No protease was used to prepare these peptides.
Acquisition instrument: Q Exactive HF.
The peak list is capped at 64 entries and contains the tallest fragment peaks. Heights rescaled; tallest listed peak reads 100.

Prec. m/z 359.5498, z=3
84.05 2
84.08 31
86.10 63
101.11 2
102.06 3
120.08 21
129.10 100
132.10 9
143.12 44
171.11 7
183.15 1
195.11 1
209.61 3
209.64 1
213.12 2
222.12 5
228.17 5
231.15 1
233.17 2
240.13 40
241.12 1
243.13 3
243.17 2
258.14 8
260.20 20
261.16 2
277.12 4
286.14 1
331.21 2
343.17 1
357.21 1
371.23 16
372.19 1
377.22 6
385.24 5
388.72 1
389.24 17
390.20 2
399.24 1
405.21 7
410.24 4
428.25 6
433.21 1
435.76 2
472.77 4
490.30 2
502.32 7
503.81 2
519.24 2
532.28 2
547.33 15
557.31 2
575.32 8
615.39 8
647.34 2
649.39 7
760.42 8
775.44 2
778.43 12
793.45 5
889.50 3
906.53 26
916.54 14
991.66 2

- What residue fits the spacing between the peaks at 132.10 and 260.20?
  A residue mass of 128.09, that of lysine (K), matches the observed gap of 128.10.

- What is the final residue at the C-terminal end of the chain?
  L/I (leucine or isoleucine).

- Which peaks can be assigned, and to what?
  imm E-H2O: 84.05
imm K-NH3: 84.08
imm L/I: 86.10
imm K: 101.11
imm E: 102.06
imm F: 120.08
y1: 132.10
a2: 143.12
b2: 171.11
int VK: 228.17
int FL-CO: 233.17
int KE-H2O: 240.13
int LE: 243.13
y2-NH3: 243.17
int KE: 258.14
y2: 260.20
int FL: 261.16
int EF: 277.12
int VKE: 357.21
y3-H2O: 371.23
int EFL-H2O: 372.19
y3: 389.24
int EFL: 390.20
int KEF: 405.21
b4-H2O: 410.24
b4: 428.25
y4: 502.32
int EFLE: 519.24
a5: 547.33
b5-H2O: 557.31
b5: 575.32
y5: 649.39
y6-H2O: 760.42
y6: 778.43
y7-NH3: 889.50
y7: 906.53

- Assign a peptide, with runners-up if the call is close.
  AVKEFLEKL [99%]

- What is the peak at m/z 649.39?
  m/z 649.39 is identified as y5, representing the last 5 residues (FLEKL), charge 1+.

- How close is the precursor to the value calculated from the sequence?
  The calculated m/z comes out at 359.5499, for an error of -0.2 ppm.